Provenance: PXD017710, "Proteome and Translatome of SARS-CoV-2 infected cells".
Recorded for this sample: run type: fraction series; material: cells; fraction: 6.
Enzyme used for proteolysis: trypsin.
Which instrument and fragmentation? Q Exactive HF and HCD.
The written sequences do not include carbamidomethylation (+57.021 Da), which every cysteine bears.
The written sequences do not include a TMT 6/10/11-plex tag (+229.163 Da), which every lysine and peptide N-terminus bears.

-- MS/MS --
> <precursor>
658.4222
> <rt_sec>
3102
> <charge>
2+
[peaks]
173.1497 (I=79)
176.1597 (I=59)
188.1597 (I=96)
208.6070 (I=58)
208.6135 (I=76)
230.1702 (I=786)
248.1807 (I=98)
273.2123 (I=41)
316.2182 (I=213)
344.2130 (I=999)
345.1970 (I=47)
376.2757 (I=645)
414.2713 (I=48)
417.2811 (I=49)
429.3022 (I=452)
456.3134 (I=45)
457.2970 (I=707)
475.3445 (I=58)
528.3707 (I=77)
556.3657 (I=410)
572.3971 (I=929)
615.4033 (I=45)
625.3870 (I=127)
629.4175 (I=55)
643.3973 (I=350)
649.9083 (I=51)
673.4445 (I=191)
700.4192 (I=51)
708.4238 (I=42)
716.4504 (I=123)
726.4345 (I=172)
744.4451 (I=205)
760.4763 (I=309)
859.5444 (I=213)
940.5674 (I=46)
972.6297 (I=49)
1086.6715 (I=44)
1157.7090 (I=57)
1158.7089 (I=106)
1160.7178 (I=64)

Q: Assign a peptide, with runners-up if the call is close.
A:
1. NIVSTPVK (99%)

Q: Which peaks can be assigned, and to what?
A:
mz,ion
376.28,y1 +K
475.34,y2 +V
572.40,y3 +P
673.44,y4 +T
760.48,y5 +S
859.54,y6 +V
972.63,y7 +I
344.21,b1 +N
457.30,b2 +I
556.37,b3 +V
643.40,b4 +S
744.45,b5 +T
940.57,b7 +PV
625.39,b4-H2O
726.43,b5-H2O
316.22,a1
429.30,a2
528.37,a3
615.40,a4
716.45,a5
649.91,prec-NH3++
230.17,tag ion

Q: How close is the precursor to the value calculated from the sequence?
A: Computed m/z 658.4211, giving +1.6 ppm error.

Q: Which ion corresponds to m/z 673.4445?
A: m/z 673.4445 is assigned as y4, that is, the last 4 residues (TPVK), charge 1+.